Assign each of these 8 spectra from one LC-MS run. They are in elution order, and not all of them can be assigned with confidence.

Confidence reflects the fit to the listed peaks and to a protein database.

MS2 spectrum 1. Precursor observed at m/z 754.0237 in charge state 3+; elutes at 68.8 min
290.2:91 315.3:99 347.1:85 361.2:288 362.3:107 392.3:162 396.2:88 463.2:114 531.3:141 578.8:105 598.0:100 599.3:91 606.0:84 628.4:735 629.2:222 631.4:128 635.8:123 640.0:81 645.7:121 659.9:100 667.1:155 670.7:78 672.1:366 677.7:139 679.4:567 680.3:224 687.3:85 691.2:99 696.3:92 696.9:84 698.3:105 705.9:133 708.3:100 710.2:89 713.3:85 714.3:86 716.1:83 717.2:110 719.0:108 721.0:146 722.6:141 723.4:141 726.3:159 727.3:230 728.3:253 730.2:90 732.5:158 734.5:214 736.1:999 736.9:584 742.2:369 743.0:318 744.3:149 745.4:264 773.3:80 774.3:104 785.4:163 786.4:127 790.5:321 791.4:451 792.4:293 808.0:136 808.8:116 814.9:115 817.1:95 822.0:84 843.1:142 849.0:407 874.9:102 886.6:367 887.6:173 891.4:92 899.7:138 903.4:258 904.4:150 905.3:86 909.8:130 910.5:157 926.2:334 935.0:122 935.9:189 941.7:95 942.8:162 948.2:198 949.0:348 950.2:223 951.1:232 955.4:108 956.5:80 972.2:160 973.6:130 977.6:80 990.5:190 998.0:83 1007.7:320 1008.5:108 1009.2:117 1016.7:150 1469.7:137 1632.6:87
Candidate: DLYANNVLSGGTTM[Dioxidation]YPGIADR
Match confidence: fair
Precursor neutral mass: 2259.049 Da
Peak annotations: 290.2: y2 | 361.2: y3 | 392.3: b3 | 463.2: b4 | 531.3: y5 | 578.8: y10²⁺ | 628.4: y6 | 629.2: y6 M+1 | 635.8: y12²⁺ | 679.4: y13²⁺ | 691.2: b6 | 736.1: y14²⁺ | 785.4: y15²⁺ | 790.5: b7 | 791.4: y7 | 792.4: y7 M+1 | 808.0: b15-H2O²⁺ | 817.1: b15²⁺ | 899.7: y17²⁺ | 903.4: b8 | 904.4: b8 M+1 | 935.0: y18²⁺ | 990.5: b9 | 1007.7: y19-H2O²⁺ | 1016.7: y19²⁺ | 1469.7: b14

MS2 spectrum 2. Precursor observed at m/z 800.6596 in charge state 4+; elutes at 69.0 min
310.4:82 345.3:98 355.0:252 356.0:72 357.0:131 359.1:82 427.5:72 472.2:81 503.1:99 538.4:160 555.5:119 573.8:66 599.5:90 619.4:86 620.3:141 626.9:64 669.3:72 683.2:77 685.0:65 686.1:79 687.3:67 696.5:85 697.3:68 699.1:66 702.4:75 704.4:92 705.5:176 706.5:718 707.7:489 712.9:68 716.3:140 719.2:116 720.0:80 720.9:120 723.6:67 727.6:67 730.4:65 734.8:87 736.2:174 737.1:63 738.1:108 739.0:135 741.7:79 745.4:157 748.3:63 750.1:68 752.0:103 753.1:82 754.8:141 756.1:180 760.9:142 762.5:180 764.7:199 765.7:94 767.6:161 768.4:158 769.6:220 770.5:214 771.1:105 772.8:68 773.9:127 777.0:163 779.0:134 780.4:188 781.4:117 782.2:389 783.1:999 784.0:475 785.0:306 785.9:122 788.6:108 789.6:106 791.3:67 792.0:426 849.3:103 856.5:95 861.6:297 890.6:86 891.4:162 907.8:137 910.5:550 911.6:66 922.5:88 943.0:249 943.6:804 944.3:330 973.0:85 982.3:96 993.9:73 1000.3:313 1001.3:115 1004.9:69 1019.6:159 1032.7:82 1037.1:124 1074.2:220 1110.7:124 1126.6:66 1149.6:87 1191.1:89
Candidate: unassigned
Precursor neutral mass: 3198.609 Da

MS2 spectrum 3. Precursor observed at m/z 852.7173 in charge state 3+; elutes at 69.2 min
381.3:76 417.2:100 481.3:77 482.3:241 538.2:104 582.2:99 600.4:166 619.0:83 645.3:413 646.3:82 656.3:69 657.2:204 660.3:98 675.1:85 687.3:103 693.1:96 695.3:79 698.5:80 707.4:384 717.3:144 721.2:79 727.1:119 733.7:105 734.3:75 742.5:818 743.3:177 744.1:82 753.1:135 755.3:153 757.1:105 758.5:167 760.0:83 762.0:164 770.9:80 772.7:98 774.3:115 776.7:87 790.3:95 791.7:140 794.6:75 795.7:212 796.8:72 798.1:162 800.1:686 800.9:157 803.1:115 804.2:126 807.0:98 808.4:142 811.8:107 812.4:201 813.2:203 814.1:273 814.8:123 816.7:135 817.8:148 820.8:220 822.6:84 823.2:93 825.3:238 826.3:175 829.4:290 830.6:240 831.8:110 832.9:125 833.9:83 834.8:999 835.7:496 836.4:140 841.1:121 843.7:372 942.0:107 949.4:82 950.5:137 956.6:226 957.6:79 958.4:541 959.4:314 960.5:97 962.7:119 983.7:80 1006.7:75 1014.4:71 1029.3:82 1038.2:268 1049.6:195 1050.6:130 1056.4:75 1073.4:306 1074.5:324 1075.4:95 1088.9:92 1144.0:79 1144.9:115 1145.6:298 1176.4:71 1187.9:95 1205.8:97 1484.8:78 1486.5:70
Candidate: GSIHDFPGFDPNQDAEALYTAM[Dioxidation]K
Match confidence: good
PTMs: dioxidation on M22
Organism: Homo sapiens
Precursor neutral mass: 2555.130 Da
Peak annotations: 381.3: y3 | 482.3: y4 | 645.3: y5 | 646.3: y5 M+1 | 657.2: b6 | 742.5: y13²⁺ | 758.5: y6 | 800.1: y14²⁺ or b15²⁺ | 812.4: y7-NH3 | 829.4: y7 | 950.5: y17²⁺ | 956.6: b18²⁺ | 958.4: y8 or b9 | 1038.2: b19²⁺ | 1073.4: b10 | 1088.9: b20²⁺

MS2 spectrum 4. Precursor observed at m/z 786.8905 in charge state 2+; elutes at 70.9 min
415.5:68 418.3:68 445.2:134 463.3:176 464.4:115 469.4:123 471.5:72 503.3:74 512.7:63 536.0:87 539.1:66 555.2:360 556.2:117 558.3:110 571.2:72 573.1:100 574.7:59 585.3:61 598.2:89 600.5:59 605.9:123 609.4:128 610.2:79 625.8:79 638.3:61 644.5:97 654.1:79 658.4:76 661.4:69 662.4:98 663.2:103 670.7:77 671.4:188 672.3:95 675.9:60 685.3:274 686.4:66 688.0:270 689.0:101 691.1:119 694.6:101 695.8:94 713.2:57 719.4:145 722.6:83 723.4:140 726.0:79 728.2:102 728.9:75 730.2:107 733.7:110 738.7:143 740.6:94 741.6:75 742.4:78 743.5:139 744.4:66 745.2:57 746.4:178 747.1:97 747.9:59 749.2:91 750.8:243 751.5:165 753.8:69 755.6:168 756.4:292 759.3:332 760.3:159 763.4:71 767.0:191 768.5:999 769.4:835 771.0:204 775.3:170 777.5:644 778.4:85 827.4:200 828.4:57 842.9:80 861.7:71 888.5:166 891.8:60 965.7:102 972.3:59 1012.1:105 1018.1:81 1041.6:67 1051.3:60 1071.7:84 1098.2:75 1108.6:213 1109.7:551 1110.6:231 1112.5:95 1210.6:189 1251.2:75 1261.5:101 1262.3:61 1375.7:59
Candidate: VVIGM[Dioxidation]DVAASEFFR
Match confidence: good
PTMs: dioxidation on M5
Organism: Homo sapiens
Precursor neutral mass: 1571.766 Da
Peak annotations: 469.4: y3 | 598.2: y4 | 685.3: y5 | 686.4: y5 M+1 | 688.0: y12²⁺ | 746.4: b7 | 756.4: y6 | 777.5: p-H2O²⁺ | 827.4: y7 | 828.4: y7 M+1 | 888.5: b9 | 1041.6: y9 | 1261.5: y11 | 1262.3: y11 M+1

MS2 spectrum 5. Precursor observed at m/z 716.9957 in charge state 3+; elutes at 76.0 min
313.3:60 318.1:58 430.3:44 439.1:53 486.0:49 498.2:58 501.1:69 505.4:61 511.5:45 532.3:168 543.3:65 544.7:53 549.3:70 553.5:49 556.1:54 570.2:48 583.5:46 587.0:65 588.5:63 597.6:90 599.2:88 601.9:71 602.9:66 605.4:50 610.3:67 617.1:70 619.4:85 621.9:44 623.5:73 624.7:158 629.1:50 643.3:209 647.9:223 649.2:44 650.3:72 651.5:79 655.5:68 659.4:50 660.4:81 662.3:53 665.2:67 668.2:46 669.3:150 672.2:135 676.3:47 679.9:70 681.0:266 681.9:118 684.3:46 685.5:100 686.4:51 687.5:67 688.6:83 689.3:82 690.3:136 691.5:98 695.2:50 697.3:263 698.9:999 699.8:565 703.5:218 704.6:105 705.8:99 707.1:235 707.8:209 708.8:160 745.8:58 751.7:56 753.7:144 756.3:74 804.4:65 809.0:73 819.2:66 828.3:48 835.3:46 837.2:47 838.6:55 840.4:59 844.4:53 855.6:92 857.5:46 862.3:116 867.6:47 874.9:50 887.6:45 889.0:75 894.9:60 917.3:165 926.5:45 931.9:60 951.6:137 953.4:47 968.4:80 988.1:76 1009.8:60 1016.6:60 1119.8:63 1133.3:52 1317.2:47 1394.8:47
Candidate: DQQEAALVDM[Dioxidation]VNDGVEDLR
Match confidence: tentative
Precursor neutral mass: 2147.965 Da
Peak annotations: 501.1: b4 | 532.3: y4 | 643.3: b6 | 647.9: y11²⁺ | 688.6: y6 or y12-H2O²⁺ | 697.3: y12²⁺ | 753.7: y13²⁺ | 756.3: b7 | 855.6: b8 | 917.3: y8 | 1016.6: y9

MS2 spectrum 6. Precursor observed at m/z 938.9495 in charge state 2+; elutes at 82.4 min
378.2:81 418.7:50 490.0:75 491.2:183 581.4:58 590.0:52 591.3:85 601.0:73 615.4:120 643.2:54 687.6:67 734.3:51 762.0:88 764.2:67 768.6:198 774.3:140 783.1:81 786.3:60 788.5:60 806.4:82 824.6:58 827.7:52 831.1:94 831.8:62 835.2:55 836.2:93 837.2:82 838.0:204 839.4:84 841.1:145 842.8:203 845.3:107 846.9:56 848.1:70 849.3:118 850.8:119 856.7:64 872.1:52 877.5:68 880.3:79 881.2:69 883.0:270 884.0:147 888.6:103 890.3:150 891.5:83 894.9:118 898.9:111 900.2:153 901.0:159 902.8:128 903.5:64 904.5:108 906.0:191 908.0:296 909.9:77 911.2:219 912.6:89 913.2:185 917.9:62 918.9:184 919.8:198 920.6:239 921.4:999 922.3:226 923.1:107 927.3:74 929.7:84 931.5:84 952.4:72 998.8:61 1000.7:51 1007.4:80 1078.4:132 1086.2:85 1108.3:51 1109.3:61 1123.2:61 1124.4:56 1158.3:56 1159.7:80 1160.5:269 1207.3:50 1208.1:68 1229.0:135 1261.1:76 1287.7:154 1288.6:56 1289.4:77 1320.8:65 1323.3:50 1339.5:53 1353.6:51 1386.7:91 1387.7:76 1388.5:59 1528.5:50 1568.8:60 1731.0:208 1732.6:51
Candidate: DVYIVQDLM[Dioxidation]ETDLYK
Match confidence: tentative
Precursor neutral mass: 1875.884 Da
Peak annotations: 378.2: b3 | 491.2: b4 | 768.6: y6 | 931.5: y7 | 1159.7: y9 | 1287.7: y10 | 1288.6: y10 M+1 | 1339.5: b11 | 1386.7: y11 | 1387.7: y11 M+1 | 1731.0: b14

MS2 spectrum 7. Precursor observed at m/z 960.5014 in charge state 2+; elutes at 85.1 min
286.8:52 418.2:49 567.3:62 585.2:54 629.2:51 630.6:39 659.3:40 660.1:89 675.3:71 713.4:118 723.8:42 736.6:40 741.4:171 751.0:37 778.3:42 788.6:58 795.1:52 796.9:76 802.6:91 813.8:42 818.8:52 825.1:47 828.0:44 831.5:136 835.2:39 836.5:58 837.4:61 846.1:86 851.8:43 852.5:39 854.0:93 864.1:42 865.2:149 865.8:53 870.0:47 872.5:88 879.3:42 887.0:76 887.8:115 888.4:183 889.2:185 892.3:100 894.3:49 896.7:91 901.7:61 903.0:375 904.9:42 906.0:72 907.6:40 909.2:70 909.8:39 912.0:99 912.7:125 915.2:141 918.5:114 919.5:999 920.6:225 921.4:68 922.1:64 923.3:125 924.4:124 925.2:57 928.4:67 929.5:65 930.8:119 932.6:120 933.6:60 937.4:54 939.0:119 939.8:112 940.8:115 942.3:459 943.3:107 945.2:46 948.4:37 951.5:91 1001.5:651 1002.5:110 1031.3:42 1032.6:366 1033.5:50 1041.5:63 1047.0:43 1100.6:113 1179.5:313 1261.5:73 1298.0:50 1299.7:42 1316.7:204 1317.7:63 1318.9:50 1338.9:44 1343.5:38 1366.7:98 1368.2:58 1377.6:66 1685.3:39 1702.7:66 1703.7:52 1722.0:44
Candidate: VLDFEHFLPM[Dioxidation]LQTVAK
Match confidence: good
PTMs: dioxidation on M10
Organism: Homo sapiens
Precursor neutral mass: 1918.988 Da
Peak annotations: 418.2: y4 | 659.3: y6 | 713.4: a6 | 741.4: b6 | 796.9: y13²⁺ | 802.6: b13²⁺ | 888.4: b7 | 919.5: y8 | 920.6: y8 M+1 | 951.5: p-H2O²⁺ | 1001.5: b8 | 1002.5: b8 M+1 | 1032.6: y9 | 1033.5: y9 M+1 | 1179.5: y10 | 1261.5: b10 | 1299.7: y11-NH3 | 1316.7: y11 | 1317.7: y11 M+1

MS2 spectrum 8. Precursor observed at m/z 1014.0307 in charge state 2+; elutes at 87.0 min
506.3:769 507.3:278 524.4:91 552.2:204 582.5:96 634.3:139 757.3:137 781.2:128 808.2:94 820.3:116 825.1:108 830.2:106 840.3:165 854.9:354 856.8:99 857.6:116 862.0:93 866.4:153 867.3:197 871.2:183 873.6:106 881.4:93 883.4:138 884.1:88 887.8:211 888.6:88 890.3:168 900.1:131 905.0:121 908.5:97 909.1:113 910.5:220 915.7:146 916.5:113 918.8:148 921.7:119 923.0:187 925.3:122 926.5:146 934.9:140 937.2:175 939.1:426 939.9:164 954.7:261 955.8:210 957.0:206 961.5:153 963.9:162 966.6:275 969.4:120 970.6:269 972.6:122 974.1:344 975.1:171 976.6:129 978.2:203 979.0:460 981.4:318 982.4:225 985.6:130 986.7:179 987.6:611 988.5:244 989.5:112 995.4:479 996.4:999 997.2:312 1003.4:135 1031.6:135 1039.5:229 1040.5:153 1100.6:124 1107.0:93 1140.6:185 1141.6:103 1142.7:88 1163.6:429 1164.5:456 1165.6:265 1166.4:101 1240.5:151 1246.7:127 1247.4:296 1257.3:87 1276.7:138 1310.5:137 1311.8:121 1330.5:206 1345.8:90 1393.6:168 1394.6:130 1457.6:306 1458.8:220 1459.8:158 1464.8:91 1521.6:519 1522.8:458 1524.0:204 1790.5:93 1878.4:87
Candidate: NIQTIFAVTEEFQPVYK
Match confidence: firm
PTMs: none
Organism: Homo sapiens
Precursor neutral mass: 2026.047 Da
Peak annotations: 506.3: y4 | 507.3: y4 M+1 | 552.2: b5-H2O | 634.3: y5 | 781.2: y6 | 910.5: y7 | 957.0: y16²⁺ | 1039.5: y8 | 1040.5: y8 M+1 | 1100.6: b10-NH3 | 1140.6: y9 | 1141.6: y9 M+1 | 1246.7: b11 | 1310.5: y11 | 1393.6: b12 | 1394.6: b12 M+1 | 1457.6: y12 | 1458.8: y12 M+1 | 1521.6: b13

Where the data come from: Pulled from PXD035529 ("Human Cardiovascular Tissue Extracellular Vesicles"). The study characterises the proteome of tissue-entrapped extracellular vesicles from human cardiovascular tissues to understand their role in vascular and valvular calcification. Vesicles were isolated from carotid arteries (endarterectomy tissue) and aortic valves, both normal and diseased, by enzymatic digestion, serial ultracentrifugation and density-gradient separation. Sample conditions: organism: Homo sapiens; material: carotid artery tissue extracellular vesicles. Enzyme used for proteolysis: trypsin. Instrument and fragmentation method: Orbitrap Fusion Lumos, CID. Fragment masses are of low resolution, good to about 0.5 m/z.